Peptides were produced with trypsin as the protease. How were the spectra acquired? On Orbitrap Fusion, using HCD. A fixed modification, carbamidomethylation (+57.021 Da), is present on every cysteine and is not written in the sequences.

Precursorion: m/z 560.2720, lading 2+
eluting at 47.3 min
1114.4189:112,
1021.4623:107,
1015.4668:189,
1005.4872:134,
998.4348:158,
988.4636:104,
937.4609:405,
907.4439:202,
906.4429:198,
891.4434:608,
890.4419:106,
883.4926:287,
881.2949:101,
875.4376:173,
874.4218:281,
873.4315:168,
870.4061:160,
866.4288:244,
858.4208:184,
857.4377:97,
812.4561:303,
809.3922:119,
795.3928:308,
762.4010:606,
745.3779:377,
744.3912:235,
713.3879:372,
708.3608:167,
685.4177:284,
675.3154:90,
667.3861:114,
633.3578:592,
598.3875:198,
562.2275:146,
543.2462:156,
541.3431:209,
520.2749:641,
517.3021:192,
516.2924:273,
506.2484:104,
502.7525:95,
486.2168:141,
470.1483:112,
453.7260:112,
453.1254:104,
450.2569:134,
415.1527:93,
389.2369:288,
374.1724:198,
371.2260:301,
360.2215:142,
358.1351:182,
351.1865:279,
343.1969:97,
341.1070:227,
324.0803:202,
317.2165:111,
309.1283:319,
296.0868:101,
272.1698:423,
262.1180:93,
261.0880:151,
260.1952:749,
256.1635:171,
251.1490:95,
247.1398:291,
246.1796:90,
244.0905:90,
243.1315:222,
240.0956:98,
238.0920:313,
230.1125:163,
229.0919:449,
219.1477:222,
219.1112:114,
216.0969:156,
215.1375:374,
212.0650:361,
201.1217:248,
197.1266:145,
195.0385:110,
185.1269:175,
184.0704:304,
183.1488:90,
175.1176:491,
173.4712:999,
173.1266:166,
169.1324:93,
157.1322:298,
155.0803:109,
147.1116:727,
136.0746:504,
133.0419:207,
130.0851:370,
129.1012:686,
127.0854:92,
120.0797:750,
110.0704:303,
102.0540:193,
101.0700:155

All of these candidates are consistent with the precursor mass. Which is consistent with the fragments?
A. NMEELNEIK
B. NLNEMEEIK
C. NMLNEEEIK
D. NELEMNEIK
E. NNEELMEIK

(E)
Totals of matched b and y ions: 4 for A, 4 for B, 4 for C, 6 for D and 10 for E.

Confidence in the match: 99%
Fragment assignments:
y2+ 260.1952
y1+ 147.1116
y1-H2O+ 129.1012
y4+ 520.2749
y7+ 891.4434
y6+ 762.4010
y5+ 633.3578
b2+ 229.0919
y6-NH3+ 745.3779
y1-NH3+ 130.0851
b2-NH3+ 212.0650
y3-H2O+ 371.2260
y3+ 389.2369
y7-NH3+ 874.4218
y6-H2O+ 744.3912
b3-NH3+ 341.1070
internal-ELM 374.1724
imm E 102.0540
b3+ 358.1351
y7-H2O+ 873.4315
internal-NEEL 486.2168
y8+ 1005.4872
b4-NH3+ 470.1483
y8-NH3+ 988.4636